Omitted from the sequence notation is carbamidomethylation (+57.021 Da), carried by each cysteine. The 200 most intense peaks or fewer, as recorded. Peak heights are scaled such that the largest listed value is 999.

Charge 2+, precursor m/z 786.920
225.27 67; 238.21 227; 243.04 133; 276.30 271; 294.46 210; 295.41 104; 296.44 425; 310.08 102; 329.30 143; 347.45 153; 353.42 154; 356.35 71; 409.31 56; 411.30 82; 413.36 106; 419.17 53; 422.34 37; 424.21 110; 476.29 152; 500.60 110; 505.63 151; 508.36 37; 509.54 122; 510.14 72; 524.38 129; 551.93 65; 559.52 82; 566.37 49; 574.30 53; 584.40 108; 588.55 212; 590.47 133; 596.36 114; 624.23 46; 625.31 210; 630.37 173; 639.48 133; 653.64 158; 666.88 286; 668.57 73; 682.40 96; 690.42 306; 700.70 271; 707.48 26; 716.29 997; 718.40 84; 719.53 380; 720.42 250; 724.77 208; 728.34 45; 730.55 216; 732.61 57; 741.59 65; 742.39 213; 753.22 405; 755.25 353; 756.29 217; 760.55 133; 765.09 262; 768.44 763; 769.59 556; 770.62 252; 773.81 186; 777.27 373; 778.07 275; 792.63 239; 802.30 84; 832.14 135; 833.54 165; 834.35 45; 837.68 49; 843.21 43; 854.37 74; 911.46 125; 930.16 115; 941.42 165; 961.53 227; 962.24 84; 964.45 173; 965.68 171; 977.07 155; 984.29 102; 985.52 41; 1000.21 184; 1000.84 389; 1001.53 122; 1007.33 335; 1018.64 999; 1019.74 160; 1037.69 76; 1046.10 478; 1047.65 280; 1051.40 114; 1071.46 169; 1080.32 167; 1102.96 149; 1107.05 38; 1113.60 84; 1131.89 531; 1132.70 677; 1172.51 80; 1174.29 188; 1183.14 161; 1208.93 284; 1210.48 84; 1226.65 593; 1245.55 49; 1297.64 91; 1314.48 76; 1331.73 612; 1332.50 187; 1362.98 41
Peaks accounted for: 276.30 = y(2) +TR; 347.45 = y(3) +A; 476.29 = y(4) +E; 590.47 = y(5) +N; 719.53 = y(6) +E; 961.53 = y(8) +EL; 1018.64 = y(9) +G; 510.14 = y(9)^2; 1131.89 = y(10) +L; 566.37 = y(10)^2; 1331.73 = y(12) +SI; 730.55 = y(13)^2 +Q; 329.30 = b(3) +IQS; 741.59 = b(7); 1226.65 = b(11); 1297.64 = b(12) +A; 225.27 = b(2)-17; 837.68 = b(8)-17; 1019.74 = y(9) isotope
Sequences that fit:
- IQSILGELENEATR (very strong)
Modified residues: none
Theoretical neutral mass: 1571.8155 Da
Intensity explained: 23%
Bond coverage: 12 of 13
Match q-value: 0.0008
Protein match: VIT domain-containing protein (M408DRAFT_325583, A0A0C2X7P5)
Position in protein: 939-952
Observed mass: 1571.825 Da

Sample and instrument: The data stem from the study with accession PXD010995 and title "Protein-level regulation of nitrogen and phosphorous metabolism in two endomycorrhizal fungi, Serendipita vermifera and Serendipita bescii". The sample was sourced from Serendipita vermifera MAFF 305830. The proteins had been digested by trypsin. Low-resolution MS/MS; allow 0.5 m/z on fragment masses.